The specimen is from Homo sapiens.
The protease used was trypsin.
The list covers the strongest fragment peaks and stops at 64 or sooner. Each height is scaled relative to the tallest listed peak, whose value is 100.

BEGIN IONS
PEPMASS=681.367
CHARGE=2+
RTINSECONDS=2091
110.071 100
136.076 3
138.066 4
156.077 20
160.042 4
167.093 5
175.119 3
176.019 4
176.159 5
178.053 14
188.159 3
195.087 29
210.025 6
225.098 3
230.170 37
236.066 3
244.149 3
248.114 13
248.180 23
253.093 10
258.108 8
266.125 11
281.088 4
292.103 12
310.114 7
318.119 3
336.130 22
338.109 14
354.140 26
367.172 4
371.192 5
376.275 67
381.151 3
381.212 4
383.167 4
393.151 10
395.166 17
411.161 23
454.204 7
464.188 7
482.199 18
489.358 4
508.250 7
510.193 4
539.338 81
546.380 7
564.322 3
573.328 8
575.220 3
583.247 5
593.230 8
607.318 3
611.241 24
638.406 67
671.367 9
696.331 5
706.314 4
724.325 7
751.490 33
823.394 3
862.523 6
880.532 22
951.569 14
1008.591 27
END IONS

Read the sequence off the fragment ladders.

The precursor sits at m/z 681.367 with charge 2+, so the neutral mass is 1360.719 Da.

y ladder as read from the C-terminus, with water plus a proton (19.018) as the base:
y1 376.275: +357.257 = K(+229.16)
y2 539.338: +163.063 = Y
y3 638.406: +99.068 = V
y4 751.490: +113.084 = L/I
y5 880.532: +129.042 = E
y6 951.569: +71.037 = A
y7 1008.591: +57.022 = G
Delta (MH+ - last y): 353.14 = an unassigned stretch

The b-ion series, read from the N-terminus, with a start of 1.007 (one proton):
b 354.140: +353.133 = an unassigned stretch
b 411.161: +57.021 = G
b 482.199: +71.038 = A
b 611.241: +129.042 = E
b 724.325: +113.084 = L/I
b 823.394: +99.069 = V
From the last b ion to the whole peptide (MH+ - H2O): 520.32 = a gap that may be K(+229.16) + Y (this step gives no order)

Together the steps give <353.133>GAELVYK[TMT6plex], with each open stretch written as its mass. Leu and Ile weigh the same, so both are written L.

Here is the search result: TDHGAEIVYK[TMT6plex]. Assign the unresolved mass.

TDH accounts for the 353.133 gap (calc. 353.134).
Whole peptide: calculated 1360.719 Da, measured 1360.719.

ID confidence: 99%
Fragment ions: imm. H = 110.071 | imm. Y = 136.076 | internal-HG-CO = 167.093 | internal-HG = 195.087 | internal-DH-CO = 225.098 | cleaved tag = 230.170 | internal-DH = 253.093 | internal-GAE = 258.108 | internal-HGA = 266.125 | internal-DHG = 310.114 | b3-H2O = 336.130 | b3 = 354.140 | internal-GAEI = 371.192 | y1 = 376.275 | internal-DHGA = 381.151 | a4 = 383.167 | b4-H2O = 393.151 | internal-HGAE = 395.166 | b4 = 411.161 | a5 = 454.204 | b5-H2O = 464.188 | b5 = 482.199 | y2 = 539.338 | y8-H2O²⁺ = 564.322 | y8²⁺ = 573.328 | a6 = 583.247 | b6-H2O = 593.230 | b6 = 611.241 | y3 = 638.406 | a7 = 696.331 | b7-H2O = 706.314 | b7 = 724.325 | y4 = 751.490 | b8 = 823.394 | y5-H2O = 862.523 | y5 = 880.532 | y6 = 951.569 | y7 = 1008.591